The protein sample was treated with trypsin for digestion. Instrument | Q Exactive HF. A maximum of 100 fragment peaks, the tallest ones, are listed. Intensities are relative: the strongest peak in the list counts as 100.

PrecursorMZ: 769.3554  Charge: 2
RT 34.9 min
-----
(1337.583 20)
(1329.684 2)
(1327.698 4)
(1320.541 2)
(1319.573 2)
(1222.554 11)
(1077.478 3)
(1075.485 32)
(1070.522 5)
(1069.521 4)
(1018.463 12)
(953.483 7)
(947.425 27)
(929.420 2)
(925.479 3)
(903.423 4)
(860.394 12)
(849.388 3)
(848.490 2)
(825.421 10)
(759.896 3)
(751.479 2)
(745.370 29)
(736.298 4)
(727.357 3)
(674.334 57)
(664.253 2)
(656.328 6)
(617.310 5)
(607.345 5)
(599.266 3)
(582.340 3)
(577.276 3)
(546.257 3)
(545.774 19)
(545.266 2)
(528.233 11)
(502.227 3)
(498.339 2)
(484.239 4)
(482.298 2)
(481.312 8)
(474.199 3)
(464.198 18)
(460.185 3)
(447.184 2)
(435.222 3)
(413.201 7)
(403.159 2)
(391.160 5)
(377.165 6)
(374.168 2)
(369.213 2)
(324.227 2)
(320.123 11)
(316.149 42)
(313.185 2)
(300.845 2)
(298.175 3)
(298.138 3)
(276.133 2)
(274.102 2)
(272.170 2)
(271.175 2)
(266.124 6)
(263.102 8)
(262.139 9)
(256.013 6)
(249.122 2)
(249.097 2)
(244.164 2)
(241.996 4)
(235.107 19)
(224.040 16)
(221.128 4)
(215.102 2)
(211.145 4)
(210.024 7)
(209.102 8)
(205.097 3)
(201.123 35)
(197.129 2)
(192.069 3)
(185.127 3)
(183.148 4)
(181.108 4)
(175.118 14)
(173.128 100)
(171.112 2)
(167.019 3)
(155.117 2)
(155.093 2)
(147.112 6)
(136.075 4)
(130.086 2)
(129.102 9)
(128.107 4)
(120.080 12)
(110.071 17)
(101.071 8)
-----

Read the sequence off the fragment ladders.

The precursor ion (m/z 769.3554, charge 2+) has a neutral mass of 1536.696 Da.

Starting from water plus a proton (19.018), the y series reads from the C-terminus:
y1 147.112: +128.094 = K
y2 262.139: +115.027 = D
y3 377.165: +115.026 = D
y4 464.198: +87.033 = S
y5 577.276: +113.078 = L/I
y6 674.334: +97.058 = P
y7 745.370: +71.036 = A
y8 860.394: +115.024 = D
y9 947.425: +87.031 = S
y10 1018.463: +71.038 = A
y11 1075.485: +57.022 = G
y12 1222.554: +147.069 = F
y13 1337.583: +115.029 = D
MH+ exceeds the last y ion by 200.12, corresponding to perhaps L/I + S, or T + V (order unknown)

The b series is read from the N-terminus and starts from a proton (1.007):
b2 201.123: +200.116 = perhaps L/I + S, or T + V (order unknown)
b3 316.149: +115.026 = D

Reading, N- to C-terminus: <gap 200.116>DFGASDAPLSDDK (unresolved stretches are given as masses). Each L may be isoleucine.

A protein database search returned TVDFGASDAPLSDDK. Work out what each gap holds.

TV accounts for the 200.116 gap (calc. 200.116).
Its calculated mass is 1536.694 Da, and the precursor gives 1536.696.

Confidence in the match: 99%
Marked peaks: y(1) (147.11) | y(2) (262.14) | y(3) (377.17) | y(4) (464.20) | y(5) (577.28) | y(6) (674.33) | y(7) (745.37) | y(8) (860.39) | y(9) (947.43) | y(10) (1018.46) | y(11) (1075.49) | y(12) (1222.55) | y(13) (1337.58) | b(2) (201.12) | b(3) (316.15) | y(1)-18 (129.10) | y(1)-17 (130.09) | y(6)-18 (656.33) | y(7)-18 (727.36) | y(9)-18 (929.42) | y(13)-18 (1319.57) | b(3)-18 (298.14) | b(5)-18 (502.23) | a(2) (173.13) | internal PL-28 (183.15) | internal FG (205.10) | internal PL (211.15) | internal VD (215.10) | internal DF-28 (235.11) | internal DF (263.10) | internal ASD (274.10) | internal FGA (276.13) | internal PLS (298.18) | internal DFG (320.12) | internal APLS (369.21) | internal DFGA (391.16) | internal PLSD (413.20) | immonium F (120.08)